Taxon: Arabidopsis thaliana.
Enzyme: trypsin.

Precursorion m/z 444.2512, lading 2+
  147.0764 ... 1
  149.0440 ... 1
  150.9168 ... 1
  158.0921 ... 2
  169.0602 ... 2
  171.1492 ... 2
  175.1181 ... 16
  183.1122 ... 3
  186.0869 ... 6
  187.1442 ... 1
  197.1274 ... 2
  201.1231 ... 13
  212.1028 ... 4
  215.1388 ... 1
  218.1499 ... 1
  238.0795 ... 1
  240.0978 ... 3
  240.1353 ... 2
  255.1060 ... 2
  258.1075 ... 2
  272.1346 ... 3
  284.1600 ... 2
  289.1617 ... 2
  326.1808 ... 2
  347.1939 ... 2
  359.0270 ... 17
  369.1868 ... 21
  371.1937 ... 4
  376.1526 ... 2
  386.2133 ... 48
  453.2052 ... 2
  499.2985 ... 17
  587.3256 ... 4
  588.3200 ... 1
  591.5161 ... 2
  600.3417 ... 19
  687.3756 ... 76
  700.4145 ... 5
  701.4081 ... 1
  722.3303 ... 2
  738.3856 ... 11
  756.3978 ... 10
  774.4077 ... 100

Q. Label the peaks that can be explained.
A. y7 at 774.41, y6 at 687.38, y3 at 386.21, y3-NH3 at 369.19, y5 at 600.34, y4 at 499.30, y1 at 175.12, b2 at 201.12, y7-H2O at 756.40, internal PN at 212.10, b4-H2O at 371.19, b2-H2O at 183.11, y2-NH3 at 272.13, internal TL-H2O at 197.13, y1-NH3 at 158.09, y2 at 289.16, internal TL at 215.14, internal TL-CO at 187.14

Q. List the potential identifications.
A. ISSTLPNR [0.99]

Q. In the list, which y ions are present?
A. y1, y2, y3, y4, y5, y6 and y7.

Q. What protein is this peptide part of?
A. DUF7725 domain-containing protein (Q9FJC2), residues 609 to 616 (shared; other genes: 2).